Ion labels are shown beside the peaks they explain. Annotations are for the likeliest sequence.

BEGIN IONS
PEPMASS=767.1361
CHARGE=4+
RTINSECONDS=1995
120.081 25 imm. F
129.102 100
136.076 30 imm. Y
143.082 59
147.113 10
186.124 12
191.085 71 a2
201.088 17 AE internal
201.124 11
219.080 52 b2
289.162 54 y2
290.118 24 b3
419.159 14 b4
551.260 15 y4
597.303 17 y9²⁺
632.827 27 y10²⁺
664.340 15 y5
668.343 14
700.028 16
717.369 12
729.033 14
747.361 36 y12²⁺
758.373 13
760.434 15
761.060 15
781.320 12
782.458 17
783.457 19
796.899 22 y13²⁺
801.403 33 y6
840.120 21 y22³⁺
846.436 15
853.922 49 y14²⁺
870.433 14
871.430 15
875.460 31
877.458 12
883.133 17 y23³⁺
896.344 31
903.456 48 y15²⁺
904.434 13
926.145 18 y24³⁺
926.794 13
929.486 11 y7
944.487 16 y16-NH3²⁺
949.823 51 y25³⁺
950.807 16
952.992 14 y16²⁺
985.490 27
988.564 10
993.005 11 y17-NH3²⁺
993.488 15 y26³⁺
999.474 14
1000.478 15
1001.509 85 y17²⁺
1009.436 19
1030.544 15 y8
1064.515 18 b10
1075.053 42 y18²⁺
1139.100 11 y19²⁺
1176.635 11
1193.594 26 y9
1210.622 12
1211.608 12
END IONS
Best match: SMAEEGALKFPVVNVNDAYTKHLFDNR
Match confidence: near certain, 99%
Molecular formula: C136H209N37O42S; Calculated mass: 3064.5077 Da; Intensity explained: 60%; Backbone bonds with an ion: 21 of 26

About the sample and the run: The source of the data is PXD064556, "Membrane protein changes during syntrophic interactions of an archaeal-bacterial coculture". The study covers Nitratidesulfovibrio vulgaris str. Hildenborough and Methanococcus maripaludis S2. Sample conditions: treatment: monoculture; material: whole cells; medium: CCMA medium, anaerobic, 37 °C; time: stationary phase. Digestion was done with trypsin. The fragmentation method was HCD, and the measurements were made on Orbitrap Exploris 480.